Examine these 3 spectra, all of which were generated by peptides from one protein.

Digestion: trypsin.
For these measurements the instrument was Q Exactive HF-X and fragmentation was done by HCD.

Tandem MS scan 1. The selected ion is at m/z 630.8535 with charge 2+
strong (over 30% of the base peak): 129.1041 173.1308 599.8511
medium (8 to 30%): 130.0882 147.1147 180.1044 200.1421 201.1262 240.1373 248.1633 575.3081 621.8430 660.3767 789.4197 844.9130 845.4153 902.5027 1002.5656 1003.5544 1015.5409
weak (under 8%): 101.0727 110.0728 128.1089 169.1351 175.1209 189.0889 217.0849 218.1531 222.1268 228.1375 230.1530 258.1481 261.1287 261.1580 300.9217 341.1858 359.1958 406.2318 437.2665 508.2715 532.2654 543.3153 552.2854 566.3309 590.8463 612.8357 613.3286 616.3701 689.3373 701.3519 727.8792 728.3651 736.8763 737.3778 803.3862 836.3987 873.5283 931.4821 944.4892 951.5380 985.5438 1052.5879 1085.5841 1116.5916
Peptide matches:
1. EKTLESQNLAK (99%)
Ions assigned:
  101.07 immonium Q
  129.10 y1-H2O
  130.09 y1-NH3
  147.11 y1
  200.14 y2-H2O
  201.13 y2-NH3
  218.15 y2
  230.15 a2
  240.14 b2-H2O
  258.15 b2
  341.19 b3-H2O
  359.20 b3
  566.33 y10++
  621.84 precursor-H2O++
  660.38 y6
  789.42 y7
  902.50 y8
  985.54 y9-H2O
  1003.55 y9

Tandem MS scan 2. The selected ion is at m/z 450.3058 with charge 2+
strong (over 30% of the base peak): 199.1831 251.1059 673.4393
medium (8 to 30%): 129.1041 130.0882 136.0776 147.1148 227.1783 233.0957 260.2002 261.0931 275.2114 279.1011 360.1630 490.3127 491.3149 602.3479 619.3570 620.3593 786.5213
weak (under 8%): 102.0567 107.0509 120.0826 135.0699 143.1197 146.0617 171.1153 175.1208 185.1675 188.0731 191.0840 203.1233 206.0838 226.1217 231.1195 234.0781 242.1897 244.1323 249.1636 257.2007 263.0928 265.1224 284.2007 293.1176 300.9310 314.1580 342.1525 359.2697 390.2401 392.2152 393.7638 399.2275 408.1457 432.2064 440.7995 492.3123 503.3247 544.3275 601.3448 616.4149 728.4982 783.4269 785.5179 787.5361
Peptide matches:
1. LLGLLDKK (99%)
Ions assigned:
  129.10 y1-H2O
  130.09 y1-NH3
  147.11 y1
  199.18 a2
  227.18 b2
  257.20 y2-H2O
  275.21 y2
  284.20 b3
  390.24 y3
  393.76 y7++
  399.23 internal-GLLD
  503.32 y4
  616.41 y5
  673.44 y6
  786.52 y7
Further peaks fit a co-eluting peptide: DYEMVLK (2+, m/z 449.23): y2 260.20, b2 279.10, y3 359.27, b3 408.15, y4 490.31, y5 619.36

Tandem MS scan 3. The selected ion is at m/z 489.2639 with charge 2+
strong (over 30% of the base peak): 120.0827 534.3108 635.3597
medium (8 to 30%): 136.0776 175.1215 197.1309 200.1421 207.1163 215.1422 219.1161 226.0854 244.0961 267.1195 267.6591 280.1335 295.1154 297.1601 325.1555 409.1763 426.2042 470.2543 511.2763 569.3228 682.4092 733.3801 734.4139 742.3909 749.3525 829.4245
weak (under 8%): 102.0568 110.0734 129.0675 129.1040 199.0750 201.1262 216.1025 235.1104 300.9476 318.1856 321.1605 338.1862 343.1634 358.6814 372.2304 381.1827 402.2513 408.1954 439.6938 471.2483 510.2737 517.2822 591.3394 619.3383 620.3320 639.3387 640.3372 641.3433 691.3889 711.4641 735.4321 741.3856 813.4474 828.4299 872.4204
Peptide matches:
1. ENVTPVYR (99%)
Ions assigned:
  102.06 a1
  136.08 immonium Y
  175.12 y1
  197.13 internal-PV
  201.13 internal-VT
  216.10 a2
  226.09 b2-H2O
  244.10 b2
  267.66 y4++
  318.19 y5++
  321.16 y2-NH3
  325.16 b3-H2O
  338.19 y2
  343.16 b3
  426.20 b4-H2O
  517.28 y4-NH3
  534.31 y4
  635.36 y5
  640.34 b6

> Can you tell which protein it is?
HDIG domain-containing protein (RAK27_04860, A0AAW9JTQ0, Carnobacterium maltaromaticum).

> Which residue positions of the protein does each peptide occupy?
EKTLESQNLAK (63-73), ENVTPVYR (74-81), LLGLLDKK (275-282).

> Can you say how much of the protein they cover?
They cover 4% of the protein, 27 of its 723 residues.